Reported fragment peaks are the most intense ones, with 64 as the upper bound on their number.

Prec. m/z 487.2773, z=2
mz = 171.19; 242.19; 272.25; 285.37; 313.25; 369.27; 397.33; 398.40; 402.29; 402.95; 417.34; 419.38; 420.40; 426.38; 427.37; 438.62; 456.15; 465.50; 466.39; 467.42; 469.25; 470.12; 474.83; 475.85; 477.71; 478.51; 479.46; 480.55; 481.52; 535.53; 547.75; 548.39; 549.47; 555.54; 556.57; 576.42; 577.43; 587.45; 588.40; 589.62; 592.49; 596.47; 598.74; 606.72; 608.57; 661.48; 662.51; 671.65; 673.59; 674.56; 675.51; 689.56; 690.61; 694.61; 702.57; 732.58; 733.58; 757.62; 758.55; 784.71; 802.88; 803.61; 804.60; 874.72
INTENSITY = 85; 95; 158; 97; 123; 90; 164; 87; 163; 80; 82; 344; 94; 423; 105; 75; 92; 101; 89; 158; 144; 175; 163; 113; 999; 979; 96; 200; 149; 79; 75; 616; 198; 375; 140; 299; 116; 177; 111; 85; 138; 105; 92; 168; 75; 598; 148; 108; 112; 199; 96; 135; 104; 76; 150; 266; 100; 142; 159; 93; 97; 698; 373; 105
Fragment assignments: y7 = 803.61, y4 = 548.39, y5 = 661.48, b5 = 426.38, b6 = 555.54, y7 isotope = 804.60, y3 = 419.38, y6 = 732.58, y4 isotope = 549.47, y2 = 272.25, b7 = 702.57, y5 isotope = 662.51, b6 isotope = 556.57, b4 = 313.25, y8 = 874.72, b5 isotope = 427.37, y6 isotope = 733.58, b3 = 242.19, y3 isotope = 420.40, b2 = 171.19
Suggested sequence: VAAALEFPR
How sure: 0.99
Formula: C45H72N12O12
Error: +0.8 ppm
Matched intensity: 42%
Backbone bonds with an ion: 7 of 8
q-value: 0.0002
Organism: Selaginella moellendorffii
Order not shown by the fragments: P8-R9

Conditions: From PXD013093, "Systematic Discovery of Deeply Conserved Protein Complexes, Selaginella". Sample origin: Selaginella moellendorffii. Digestion was done with trypsin. Recorded on Orbitrap Fusion Lumos. Low-resolution MS/MS; allow 0.5 m/z on fragment masses.